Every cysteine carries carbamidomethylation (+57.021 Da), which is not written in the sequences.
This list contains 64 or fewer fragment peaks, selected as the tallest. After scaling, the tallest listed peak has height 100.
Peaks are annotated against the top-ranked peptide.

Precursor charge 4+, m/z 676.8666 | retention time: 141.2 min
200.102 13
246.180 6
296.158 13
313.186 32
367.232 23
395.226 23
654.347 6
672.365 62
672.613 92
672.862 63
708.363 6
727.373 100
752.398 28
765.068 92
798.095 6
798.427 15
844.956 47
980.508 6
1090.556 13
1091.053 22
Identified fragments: {"246.180": "y2+", "752.398": "y14++", "844.956": "y16++", "980.508": "y19++", "708.363": "y20+++", "1090.556": "y21++", "727.373": "y21+++", "765.068": "y22+++", "798.095": "y23+++", "200.102": "b2+", "313.186": "b3+", "296.158": "b3-NH3+", "395.226": "b4-NH3+", "672.365": "parent-H2O++++", "672.613": "parent-NH3++++", "672.862": "parent-NH3++++ M+1", "798.427": "y23+++ M+1", "1091.053": "y21++ M+1"}
Match: QALVIGYGDVGKGSAQSLRQEGMIVK
How sure: probable, 90%
Other candidates: none close
Mods: none
Chemical formula: C117H198N34O37S
Mass error: -0.2 ppm
Share of listed intensity explained: 96%
Backbone bonds with an ion: 9 of 25
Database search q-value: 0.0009
Protein: Adenosylhomocysteinase (ahcY, A5WA09)
Position in protein: 223-248
Protein's organism: Pseudomonas putida
Precursor neutral mass: 2703.437 Da
Order taken from the database: Q1-A2, G8-V10, G11-K12, G13-I24, V25-K26

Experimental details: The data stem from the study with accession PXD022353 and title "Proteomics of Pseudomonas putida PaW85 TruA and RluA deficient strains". The sample material stems from Pseudomonas putida KT2440. Conditions of this sample: strain: PaW85 (KT2440 isogenic); material: whole cells; genotype: wild type; medium: M9 glucose + casamino acids; time: mid-log phase. enzyme=trypsin. Instrument | LTQ Orbitrap XL.